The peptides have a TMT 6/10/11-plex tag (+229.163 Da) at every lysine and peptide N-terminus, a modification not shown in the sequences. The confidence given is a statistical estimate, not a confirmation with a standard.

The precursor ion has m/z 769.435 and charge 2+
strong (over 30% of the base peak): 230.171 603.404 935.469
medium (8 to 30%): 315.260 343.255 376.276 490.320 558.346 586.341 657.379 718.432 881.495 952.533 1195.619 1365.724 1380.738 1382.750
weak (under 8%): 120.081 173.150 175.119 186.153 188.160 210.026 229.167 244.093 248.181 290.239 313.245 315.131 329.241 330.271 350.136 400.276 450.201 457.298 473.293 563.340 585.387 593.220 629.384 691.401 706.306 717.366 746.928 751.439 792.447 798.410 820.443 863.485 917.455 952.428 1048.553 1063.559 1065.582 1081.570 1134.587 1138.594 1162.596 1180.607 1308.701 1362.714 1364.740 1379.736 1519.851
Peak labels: whole tag (230.171) | GGE internal (244.093) | GGEA internal (315.131) | a1 (315.260) | b1 (343.255) | AYD internal (350.136) | y1 (376.276) | b2 (400.276) | b3 (457.298) | y2-NH3 (473.293) | y2 (490.320) | a4 (558.346) | b4 (586.341) | y3 (603.404) | a5 (629.384) | b5 (657.379) | y4 (718.432) | a6 (792.447) | b6 (820.443) | y5-H2O (863.485) | y5 (881.495) | b7-H2O (917.455) | b7 (935.469) | y6 (952.533) | b8 (1048.553) | y7-H2O (1063.559) | y7 (1081.570) | y8 (1138.594) | b9 (1162.596) | y9 (1195.619)
Likeliest peptide: LGGEAYDINK
Posterior probability: 0.99
Runners-up: none
PTMs: only the fixed ones | Monoisotopic mass: 1536.8554 Da | Explained intensity: 77% | Bond coverage: 9 of 9 | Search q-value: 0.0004 | Observed mass: 1536.855 Da

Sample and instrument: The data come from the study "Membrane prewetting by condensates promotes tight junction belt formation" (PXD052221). Species sampled: Canis lupus familiaris. Sample details: strain: MDCK-II. Proteolysis was carried out with trypsin. The instrument used was Orbitrap Fusion Lumos.